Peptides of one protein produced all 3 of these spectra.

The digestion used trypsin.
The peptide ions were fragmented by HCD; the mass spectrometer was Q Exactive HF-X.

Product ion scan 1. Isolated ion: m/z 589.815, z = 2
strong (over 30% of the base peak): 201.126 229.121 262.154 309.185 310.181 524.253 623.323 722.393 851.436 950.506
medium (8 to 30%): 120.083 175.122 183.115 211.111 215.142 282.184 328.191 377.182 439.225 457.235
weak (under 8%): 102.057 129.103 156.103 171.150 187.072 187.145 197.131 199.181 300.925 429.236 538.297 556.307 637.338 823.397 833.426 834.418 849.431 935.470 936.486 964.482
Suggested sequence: EVVEVVFDSR
Assignment confidence: 99%
Annotation:
102.057,a1+
120.083,imm(F)
175.122,y1+
201.126,a2+
211.111,b2-H2O+
229.121,b2+
262.154,y2+
310.181,b3-H2O+
328.191,b3+
377.182,y3+
439.225,b4-H2O+
457.235,b4+
524.253,y4+
538.297,b5-H2O+
556.307,b5+
623.323,y5+
722.393,y6+
833.426,y7-H2O+
851.436,y7+
950.506,y8+

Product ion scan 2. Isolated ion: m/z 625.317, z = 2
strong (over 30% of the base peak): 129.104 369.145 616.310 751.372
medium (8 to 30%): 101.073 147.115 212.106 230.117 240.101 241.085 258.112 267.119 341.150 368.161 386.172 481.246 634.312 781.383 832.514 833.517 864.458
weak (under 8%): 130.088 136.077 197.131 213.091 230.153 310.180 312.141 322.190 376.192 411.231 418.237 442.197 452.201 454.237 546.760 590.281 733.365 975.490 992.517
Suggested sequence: QEQIPNETYK
Assignment confidence: 99%
Annotation:
101.073,a1+
129.104,y1-H2O+
130.088,y1-NH3+
136.077,imm(Y)
147.115,y1+
212.106,int(PN)
230.117,a2+
240.101,b2-H2O+
241.085,b2-NH3+
258.112,b2+
310.180,y2+
341.150,int(PNE)
368.161,b3-H2O+
369.145,b3-NH3+
376.192,y6++
386.172,b3+
411.231,y3+
442.197,int(PNET)
454.237,int(IPNE)
481.246,b4-H2O+
616.310,precursor-H2O++
733.365,y6-H2O+
751.372,y6+
864.458,y7+
975.490,y8-NH3+
992.517,y8+

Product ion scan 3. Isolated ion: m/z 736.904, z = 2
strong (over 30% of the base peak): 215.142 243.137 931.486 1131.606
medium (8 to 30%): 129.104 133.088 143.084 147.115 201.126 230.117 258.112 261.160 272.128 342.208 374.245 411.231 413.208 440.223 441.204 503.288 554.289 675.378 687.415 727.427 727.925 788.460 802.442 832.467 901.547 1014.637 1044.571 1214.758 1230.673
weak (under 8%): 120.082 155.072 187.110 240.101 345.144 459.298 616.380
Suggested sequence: LEVSIEDALELNK
Assignment confidence: 99%
Annotation:
129.104,y1-H2O+
147.115,y1+
187.110,int(VS)
201.126,int(SI)
215.142,a2+
243.137,b2+
261.160,y2+
342.208,b3+
374.245,y3+
411.231,b4-H2O+
503.288,y4+
616.380,y5+
687.415,y6+
802.442,y7+
931.486,y8+
1044.571,y9+
1131.606,y10+
1230.673,y11+
Probable co-eluting peptide: QESLLLLSEAQLK, charge 2, m/z 736.43; its peaks: b2+ 258.112, b3+ 345.144, y4+ 459.298, y6+ 675.378, y7+ 788.460, y8+ 901.547, y9+ 1014.637, y11+ 1214.758

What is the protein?
Transcription termination/antitermination protein NusA (nusA, A0AAW9JU36, Carnobacterium maltaromaticum).

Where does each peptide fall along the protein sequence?
EVVEVVFDSR (63-72), LEVSIEDALELNK (73-85), QEQIPNETYK (164-173).

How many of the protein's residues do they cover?
33 of 425 amino acid residues (8%).